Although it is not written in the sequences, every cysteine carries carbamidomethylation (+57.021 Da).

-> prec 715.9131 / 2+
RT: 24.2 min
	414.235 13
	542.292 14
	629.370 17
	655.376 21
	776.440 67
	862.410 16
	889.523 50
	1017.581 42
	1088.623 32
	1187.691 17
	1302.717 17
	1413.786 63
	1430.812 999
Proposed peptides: {"KDVAQIFNNILR": "99%"}
Error: +5.2 ppm
From protein: Calcium-binding protein 39 (Cab39, Q06138)
Protein positions: 96-107
Fragment matches:
	414.235 13 b4
	542.292 14 b5
	629.370 17 y5
	655.376 21 b6
	776.440 67 y6
	862.410 16 n/a
	889.523 50 y7
	1017.581 42 y8
	1088.623 32 y9
	1187.691 17 y10
	1302.717 17 y11
	1413.786 63 n/a
	1430.812 999 prec

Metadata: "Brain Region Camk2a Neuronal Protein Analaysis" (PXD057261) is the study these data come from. The sample was sourced from Mus musculus. Conditions of this sample: extract: BONCAT-labelled protein enrichment (DBCO beads). Digestion enzyme: trypsin. Measured on timsTOF Pro.